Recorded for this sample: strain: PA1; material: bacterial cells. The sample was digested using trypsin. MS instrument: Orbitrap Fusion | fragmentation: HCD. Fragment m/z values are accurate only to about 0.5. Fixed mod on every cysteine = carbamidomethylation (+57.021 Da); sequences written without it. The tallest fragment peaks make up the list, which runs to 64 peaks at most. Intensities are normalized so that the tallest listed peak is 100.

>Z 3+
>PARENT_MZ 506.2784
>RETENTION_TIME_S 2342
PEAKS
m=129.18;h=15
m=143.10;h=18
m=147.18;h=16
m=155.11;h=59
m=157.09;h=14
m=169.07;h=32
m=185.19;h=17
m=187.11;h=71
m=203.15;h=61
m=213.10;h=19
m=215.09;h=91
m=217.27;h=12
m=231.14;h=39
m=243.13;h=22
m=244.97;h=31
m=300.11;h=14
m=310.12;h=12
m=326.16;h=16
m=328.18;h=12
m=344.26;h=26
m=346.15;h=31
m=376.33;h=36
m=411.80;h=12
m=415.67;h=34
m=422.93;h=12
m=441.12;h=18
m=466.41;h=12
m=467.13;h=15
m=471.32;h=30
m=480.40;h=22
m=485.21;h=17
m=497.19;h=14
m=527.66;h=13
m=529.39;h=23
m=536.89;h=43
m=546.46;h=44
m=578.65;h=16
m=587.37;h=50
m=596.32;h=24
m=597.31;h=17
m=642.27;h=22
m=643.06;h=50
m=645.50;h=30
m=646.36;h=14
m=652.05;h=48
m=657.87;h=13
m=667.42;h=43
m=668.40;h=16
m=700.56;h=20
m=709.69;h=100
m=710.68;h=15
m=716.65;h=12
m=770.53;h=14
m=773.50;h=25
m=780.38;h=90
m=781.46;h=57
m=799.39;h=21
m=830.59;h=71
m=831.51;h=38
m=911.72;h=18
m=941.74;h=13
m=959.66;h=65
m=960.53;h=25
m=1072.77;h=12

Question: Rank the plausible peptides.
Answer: VDETLEGGAVGLTKK [0.99]

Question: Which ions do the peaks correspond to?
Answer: y1 (147.18) | y3 (376.33) | y5 (546.46) | y6 (645.50) | y7 (716.65) | y8 (773.50) | y9 (830.59) | y9²⁺ (415.67) | y10 (959.66) | y10²⁺ (480.40) | y11 (1072.77) | y11²⁺ (536.89) | y12²⁺ (587.37) | y13²⁺ (652.05) | y14²⁺ (709.69) | b2 (215.09) | b3 (344.26) | y1-H2O (129.18) | y5-NH3 (529.39) | y14-H2O²⁺ (700.56) | b3-H2O (326.16) | a2 (187.11) | y6 M+1 (646.36) | y9 M+1 (831.51) | y10 M+1 (960.53)

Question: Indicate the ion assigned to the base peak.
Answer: The identity of the m/z 709.69 peak is y14²⁺: the last 14 residues (DETLEGGAVGLTKK), charge 2+.

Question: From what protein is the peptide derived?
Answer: Small ribosomal subunit protein uS2 (rpsB, A9W4G3), residues 118 to 132.

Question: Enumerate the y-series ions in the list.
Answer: y1, y3, y5, y6, y7, y8, y9, y10, y11, y12, y13 and y14.